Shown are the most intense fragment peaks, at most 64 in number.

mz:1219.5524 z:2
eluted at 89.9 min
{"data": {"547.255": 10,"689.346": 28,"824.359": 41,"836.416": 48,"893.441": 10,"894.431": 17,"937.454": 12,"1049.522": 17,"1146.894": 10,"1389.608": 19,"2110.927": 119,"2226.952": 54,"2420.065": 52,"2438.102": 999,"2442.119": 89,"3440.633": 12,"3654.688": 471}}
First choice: VLDPTYFGGVC[+57.0215]EYIYNGEWR [fairly high, 90%]
Modified residues: carbamidomethylation on C11
Calculated monoisotopic mass: 2437.1049 Da
Mass error: -6.0 ppm
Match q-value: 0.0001
Observed mass: 2437.090 Da
Fragment ions: 547.255 -> y4, 689.346 -> b6, 824.359 -> y6, 836.416 -> b7, 893.441 -> b8, 937.454 -> y7, 1049.522 -> b10, 1389.608 -> y10, 2110.927 -> y17, 2438.102 -> precursor

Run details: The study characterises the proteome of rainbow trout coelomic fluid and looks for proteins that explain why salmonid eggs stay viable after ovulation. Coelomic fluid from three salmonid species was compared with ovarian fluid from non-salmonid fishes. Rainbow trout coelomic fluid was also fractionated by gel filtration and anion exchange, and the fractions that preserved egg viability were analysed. The peptides result from digestion with trypsin. Instrument | timsTOF Pro.